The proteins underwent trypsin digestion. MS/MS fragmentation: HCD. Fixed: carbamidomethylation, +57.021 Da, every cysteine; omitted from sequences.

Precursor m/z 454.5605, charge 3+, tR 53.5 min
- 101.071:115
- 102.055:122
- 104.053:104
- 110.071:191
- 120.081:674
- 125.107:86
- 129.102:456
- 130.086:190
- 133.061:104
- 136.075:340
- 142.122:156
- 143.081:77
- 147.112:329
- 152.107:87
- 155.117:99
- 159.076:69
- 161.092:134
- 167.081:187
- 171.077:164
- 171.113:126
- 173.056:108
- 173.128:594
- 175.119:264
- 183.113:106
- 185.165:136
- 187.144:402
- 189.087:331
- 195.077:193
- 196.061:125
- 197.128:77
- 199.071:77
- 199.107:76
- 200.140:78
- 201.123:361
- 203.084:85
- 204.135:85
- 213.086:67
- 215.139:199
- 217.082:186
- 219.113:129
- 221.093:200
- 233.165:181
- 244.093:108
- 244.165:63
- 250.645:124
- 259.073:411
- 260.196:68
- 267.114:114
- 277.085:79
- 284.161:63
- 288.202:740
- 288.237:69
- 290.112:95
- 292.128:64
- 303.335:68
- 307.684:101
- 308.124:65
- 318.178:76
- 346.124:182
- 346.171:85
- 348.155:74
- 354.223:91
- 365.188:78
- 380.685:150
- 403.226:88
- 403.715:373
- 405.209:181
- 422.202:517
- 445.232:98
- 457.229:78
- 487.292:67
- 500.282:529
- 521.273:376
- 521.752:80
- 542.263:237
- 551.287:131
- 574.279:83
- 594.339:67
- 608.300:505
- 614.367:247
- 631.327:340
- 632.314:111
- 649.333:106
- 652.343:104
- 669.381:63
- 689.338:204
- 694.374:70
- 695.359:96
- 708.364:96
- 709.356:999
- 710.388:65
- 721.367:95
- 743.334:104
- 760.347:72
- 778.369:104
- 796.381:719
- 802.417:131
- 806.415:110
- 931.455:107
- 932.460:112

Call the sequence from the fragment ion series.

Precursor neutral mass is 1360.660 Da (m/z 454.5605, charge state 3+).

y series read C-terminus first; origin at water plus a proton (19.018):
y1 147.112: +128.094 = K
y2 204.135: +57.023 = G
y3 318.178: +114.043 = N
y4 405.209: +87.031 = S
y5 542.263: +137.054 = H
y6 689.338: +147.075 = F
y7 802.417: +113.079 = L/I
y8 931.455: +129.038 = E
Mass difference, last y ion to MH+: 430.21 = an unread stretch

Sequence with mass gaps: {430.21}ELFHSNGK. Leu and Ile weigh the same, so both are written L.

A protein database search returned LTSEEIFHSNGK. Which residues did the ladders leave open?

LTSE weighs 430.206, for the gap of 430.21.
The whole peptide comes to 1360.662 Da, against 1360.660 measured.

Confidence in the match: high
Peak identities: 102.055 immonium E; 110.071 immonium H; 120.081 immonium F; 129.102 y1-18; 130.086 y1-17; 147.112 y1; 187.144 a2; 197.128 b2-18; 204.135 y2; 215.139 b2; 284.161 b3-18; 318.178 y3; 405.209 y4; 457.229 y8-18^2+; 521.752 y9-18^2+; 542.263 y5; 574.279 y10^2+; 689.338 y6; 802.417 y7; 931.455 y8; 932.460 y8 iso1